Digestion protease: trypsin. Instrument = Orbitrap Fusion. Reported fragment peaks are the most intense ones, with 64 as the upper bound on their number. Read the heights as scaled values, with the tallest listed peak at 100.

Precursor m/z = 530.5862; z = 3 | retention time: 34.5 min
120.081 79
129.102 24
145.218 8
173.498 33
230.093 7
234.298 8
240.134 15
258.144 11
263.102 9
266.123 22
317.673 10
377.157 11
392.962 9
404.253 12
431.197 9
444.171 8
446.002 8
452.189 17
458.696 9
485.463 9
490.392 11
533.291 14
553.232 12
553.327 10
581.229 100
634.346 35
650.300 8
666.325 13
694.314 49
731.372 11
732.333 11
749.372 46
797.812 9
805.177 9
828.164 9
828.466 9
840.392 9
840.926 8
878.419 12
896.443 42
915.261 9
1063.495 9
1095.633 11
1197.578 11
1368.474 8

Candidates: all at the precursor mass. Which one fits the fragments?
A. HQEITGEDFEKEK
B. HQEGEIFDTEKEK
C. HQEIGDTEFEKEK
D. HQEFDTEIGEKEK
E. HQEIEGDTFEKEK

Answer: B

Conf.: 99%
Interpreted peaks:
- 120.081: imm(F)
- 129.102: y1-H2O
- 258.144: y2-H2O
- 263.102: internal FD
- 266.123: b2
- 317.673: y5 2+
- 377.157: b3-H2O
- 404.253: y3
- 444.171: internal QEGE
- 452.189: b4
- 533.291: y4
- 553.232: a5
- 581.229: b5
- 634.346: y5
- 666.325: a6
- 694.314: b6
- 732.333: y6-NH3
- 749.372: y6
- 878.419: y7-H2O
- 896.443: y7